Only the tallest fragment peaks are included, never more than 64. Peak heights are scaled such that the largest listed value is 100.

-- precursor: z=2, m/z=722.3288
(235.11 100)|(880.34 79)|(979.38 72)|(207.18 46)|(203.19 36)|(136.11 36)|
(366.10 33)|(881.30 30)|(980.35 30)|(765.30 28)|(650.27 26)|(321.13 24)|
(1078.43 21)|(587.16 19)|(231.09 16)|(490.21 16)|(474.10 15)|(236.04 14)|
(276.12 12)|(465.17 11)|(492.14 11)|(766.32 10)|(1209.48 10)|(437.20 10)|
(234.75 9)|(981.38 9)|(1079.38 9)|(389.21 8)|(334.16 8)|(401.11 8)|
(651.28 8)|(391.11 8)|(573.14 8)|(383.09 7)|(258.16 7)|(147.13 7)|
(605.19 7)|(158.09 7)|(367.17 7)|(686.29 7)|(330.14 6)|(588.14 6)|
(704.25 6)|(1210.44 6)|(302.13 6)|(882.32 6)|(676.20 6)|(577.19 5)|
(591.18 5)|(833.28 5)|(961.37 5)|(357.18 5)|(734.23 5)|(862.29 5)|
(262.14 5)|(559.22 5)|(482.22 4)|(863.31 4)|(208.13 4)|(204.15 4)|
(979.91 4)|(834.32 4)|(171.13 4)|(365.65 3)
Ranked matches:
1. YAMVVN[Deamidated]DC[Carbamidomethyl]TIEK	98%
Modified residues: deamidation on N6 and carbamidomethylation on C8; Formula: C61H98N14O22S2; Mass error: +0.6 ppm; Share of listed intensity explained: 61%; Bond coverage: 10 of 11; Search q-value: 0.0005; Protein's organism: Trichodesmium erythraeum; Neutral mass: 1442.643 Da
Labelled peaks:
147.13: y1+
207.18: a2+
235.11: b2+
258.16: y2-H2O+
276.12: y2+
366.10: b3+
367.17: b3+ isotope
383.09: y6++
389.21: y3+
437.20: a4+
465.17: b4+
490.21: y4+
605.19: y10++
650.27: y5+
651.28: y5+ isotope
765.30: y6+
766.32: y6+ isotope
862.29: y7-H2O+
880.34: y7+
881.30: y7+ isotope
961.37: y8-H2O+
979.38: y8+
1078.43: y9+
1079.38: y9+ isotope
1209.48: y10+
1210.44: y10+ isotope

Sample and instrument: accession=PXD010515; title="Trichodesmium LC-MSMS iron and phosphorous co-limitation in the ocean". The origin of the sample is Trichodesmium erythraeum IMS101. Experimental condition: strain: IMS101. Protein cleavage by trypsin. Data were collected on Orbitrap Fusion. Fragment masses are of low resolution, good to about 0.5 m/z.